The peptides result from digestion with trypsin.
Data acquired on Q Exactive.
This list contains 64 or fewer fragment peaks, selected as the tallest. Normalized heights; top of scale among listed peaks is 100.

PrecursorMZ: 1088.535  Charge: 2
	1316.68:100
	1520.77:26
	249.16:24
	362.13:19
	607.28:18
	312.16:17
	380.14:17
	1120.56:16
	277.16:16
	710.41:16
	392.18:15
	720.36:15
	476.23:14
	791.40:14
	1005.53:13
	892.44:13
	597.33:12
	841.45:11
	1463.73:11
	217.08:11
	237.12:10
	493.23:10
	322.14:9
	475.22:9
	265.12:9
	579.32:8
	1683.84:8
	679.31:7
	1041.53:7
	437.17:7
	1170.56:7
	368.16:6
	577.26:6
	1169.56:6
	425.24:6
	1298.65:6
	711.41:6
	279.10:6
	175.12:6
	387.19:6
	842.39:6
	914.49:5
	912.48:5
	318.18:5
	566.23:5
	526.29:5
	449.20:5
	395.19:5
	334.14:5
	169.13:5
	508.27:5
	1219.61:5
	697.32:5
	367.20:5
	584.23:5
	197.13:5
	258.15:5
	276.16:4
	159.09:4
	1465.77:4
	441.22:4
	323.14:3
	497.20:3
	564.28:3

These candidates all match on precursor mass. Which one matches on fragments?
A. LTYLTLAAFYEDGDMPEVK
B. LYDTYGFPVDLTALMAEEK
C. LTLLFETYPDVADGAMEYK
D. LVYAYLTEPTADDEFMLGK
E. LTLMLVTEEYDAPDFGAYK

B (LYDTYGFPVDLTALMAEEK). Per candidate, the matched b and y ions number 0 for A, 15 for B, 0 for C, 0 for D and 0 for E.

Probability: 0.99
Ion assignments: 1316.68: y12 | 1520.77: y14 | 249.16: a2 | 362.13: int. YDT-18 | 607.28: y5 | 312.16: int. PVD | 380.14: int. YDT | 1120.56: y10 | 277.16: b2 | 392.18: b3 | 720.36: y6 | 476.23: y4 | 791.40: y7 | 1005.53: y9 | 892.44: y8 | 1463.73: y13 | 217.08: int. DT | 237.12: int. TY-28 | 493.23: b4 | 322.14: int. TYG | 475.22: b4-18 | 265.12: int. TY | 1683.84: y15 | 437.17: int. DTYG | 368.16: int. YGF | 425.24: int. PVDL | 1298.65: y12-18 | 279.10: int. YD | 387.19: y3-18 | 526.29: int. PVDLT | 169.13: int. PV-28 | 197.13: int. PV | 258.15: y2-18 | 276.16: y2